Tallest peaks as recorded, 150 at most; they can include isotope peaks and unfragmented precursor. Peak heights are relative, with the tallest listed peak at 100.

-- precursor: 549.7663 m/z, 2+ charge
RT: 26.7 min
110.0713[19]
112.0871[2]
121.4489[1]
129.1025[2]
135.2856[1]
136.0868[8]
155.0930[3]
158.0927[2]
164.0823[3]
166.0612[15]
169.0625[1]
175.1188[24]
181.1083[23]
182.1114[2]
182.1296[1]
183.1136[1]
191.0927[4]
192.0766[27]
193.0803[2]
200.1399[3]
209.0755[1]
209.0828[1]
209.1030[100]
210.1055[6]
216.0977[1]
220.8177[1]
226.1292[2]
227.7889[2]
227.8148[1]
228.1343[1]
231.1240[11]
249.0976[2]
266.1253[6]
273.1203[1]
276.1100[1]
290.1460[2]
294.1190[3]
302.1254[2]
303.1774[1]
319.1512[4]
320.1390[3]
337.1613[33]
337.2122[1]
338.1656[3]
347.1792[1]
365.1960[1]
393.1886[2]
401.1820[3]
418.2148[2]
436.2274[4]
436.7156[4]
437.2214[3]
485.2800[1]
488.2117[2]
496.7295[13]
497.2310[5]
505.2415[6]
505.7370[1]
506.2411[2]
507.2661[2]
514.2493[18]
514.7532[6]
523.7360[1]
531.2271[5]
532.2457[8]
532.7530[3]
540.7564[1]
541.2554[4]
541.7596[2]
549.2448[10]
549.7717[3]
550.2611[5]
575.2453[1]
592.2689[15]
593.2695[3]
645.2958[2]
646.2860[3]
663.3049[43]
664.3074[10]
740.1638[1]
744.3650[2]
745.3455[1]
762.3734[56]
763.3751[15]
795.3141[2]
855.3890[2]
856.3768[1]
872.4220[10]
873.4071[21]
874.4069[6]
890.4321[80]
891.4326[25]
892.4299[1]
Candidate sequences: {"AHQVASSQDR": "very strong"}
Modifications: none
Elemental formula: C43H71N17O17
Precursor error: -3.0 ppm
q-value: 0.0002
From protein: eEF1A lysine and N-terminal methyltransferase (Mettl13, Q91YR5)
Residues: 183-192
Species: Mus musculus
Precursor neutral mass: 1097.518 Da
Peak annotations: imm H = 110.07, imm R-NH3 = 112.09, y1-NH3+ = 158.09, y1+ = 175.12, a2+ = 181.11, a2+ isotope = 182.11, b2-H2O+ = 191.09, internal QV-CO = 200.14, b2+ = 209.10, b2+ isotope = 210.11, internal SQ = 216.10, internal QV = 228.13, internal HQ = 266.13, y2-NH3+ = 273.12, y2+ = 290.15, b3-H2O+ = 319.15, b3-NH3+ = 320.14, b3+ = 337.16, b3+ isotope = 338.17, internal HQV = 365.20, y3-NH3+ = 401.18, b4-H2O+ = 418.21, b4+ = 436.23, y8-H2O++ = 436.72, y8-H2O++ isotope = 437.22, y4-NH3+ = 488.21, y4+ = 505.24, y9-NH3++ = 505.74, y4+ isotope = 506.24, b5+ = 507.27, y9++ = 514.25, y9++ isotope = 514.75, p-H2O++ = 540.76, p-NH3++ = 541.26, p-NH3++ isotope = 541.76, y5-NH3+ = 575.25, y5+ = 592.27, y5+ isotope = 593.27, y6-H2O+ = 645.30, y6+ = 663.30, y6+ isotope = 664.31, y7-H2O+ = 744.37, y7-NH3+ = 745.35, y7+ = 762.37, y7+ isotope = 763.38, y8-H2O+ = 872.42, y8-NH3+ = 873.41, y8-NH3+ isotope = 874.41, y8+ = 890.43, y8+ isotope = 891.43, y8+ 2nd isotope = 892.43

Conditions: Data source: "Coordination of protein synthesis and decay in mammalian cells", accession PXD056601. The sample comes from Mus musculus. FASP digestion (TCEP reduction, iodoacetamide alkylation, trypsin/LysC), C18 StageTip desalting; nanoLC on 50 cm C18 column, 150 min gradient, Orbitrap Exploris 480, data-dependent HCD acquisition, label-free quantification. Peptides were generated by digestion with trypsin. Spectra were recorded on Orbitrap Exploris 480 using HCD fragmentation.